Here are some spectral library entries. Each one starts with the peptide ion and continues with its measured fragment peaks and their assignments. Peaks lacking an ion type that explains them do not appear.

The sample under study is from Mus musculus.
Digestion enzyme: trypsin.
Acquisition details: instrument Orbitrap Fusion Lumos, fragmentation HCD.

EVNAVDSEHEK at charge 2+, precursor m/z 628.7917
129.102	6 y1-H2O
147.112	5 y1
158.092	18 NA-CO internal
186.087	15 NA internal
201.123	100 a2
211.107	24 b2-H2O
214.119	7 VN internal
229.118	19 b2
258.145	12 y2-H2O
267.109	18 EH internal
276.156	9 y2
285.153	9 VNA internal
325.151	72 b3-H2O
326.136	5 b3-NH3
343.160	22 b3
354.141	7 SEH internal
396.184	21 b4-H2O
413.213	43 y3
414.199	11 b4
524.239	5 y4-H2O
542.254	9 y4
726.302	14 y6-H2O
744.314	96 y6
843.380	73 y7
914.418	38 y8
1010.439	6 y9-H2O
1011.434	13 y9-NH3
1028.457	62 y9
Estimated confidence: almost certain, 99%

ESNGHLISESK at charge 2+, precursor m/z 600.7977
129.102	57 y1-H2O
130.086	35 y1-NH3
147.112	45 y1
189.085	10 a2
195.087	10 GH internal
199.071	11 b2-H2O
216.134	19 y2-H2O
217.080	11 b2
234.144	100 y2
345.177	13 y3-H2O
363.184	10 y3
427.230	23 y8-NH3++
435.736	9 y8++
450.219	51 y4
492.762	10 y9++
507.194	49 b5-H2O
525.204	36 b5
536.281	10 y10++
563.302	37 y5
591.799	30 prec-H2O++
592.283	15 prec-NH3++
610.292	20 a6
620.276	38 b6-H2O
638.289	42 b6
676.388	41 y6
733.362	18 b7-H2O
751.369	16 b7
813.451	17 y7
820.391	19 b8-H2O
838.406	10 b8
852.455	42 y8-H2O
870.460	17 y8
967.449	8 b9
Estimated confidence: almost certain, 99%

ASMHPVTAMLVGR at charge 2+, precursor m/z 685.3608
169.133	2 PV-CO internal
175.119	3 y1
197.128	1 PV internal
232.140	1 y2
235.118	2 HP internal
241.111	3 MH-CO internal
269.106	3 MH internal
272.106	1 b3-H2O
356.139	1 SMH internal
369.212	1 PVTA internal
399.181	16 a4
409.166	1 b4-H2O
427.175	10 b4
444.289	1 y4
472.270	3 y9++
500.253	2 PVTAM internal
531.797	7 y10-H2O++
540.803	5 y10++
575.332	2 y5
613.338	2 PVTAML internal
646.369	3 y6
676.348	2 prec-H2O++
747.417	8 y7
846.483	7 y8
925.521	1 y9-H2O
943.535	100 y9
1039.511	1 b10
1080.590	4 y10
Estimated confidence: almost certain, 99%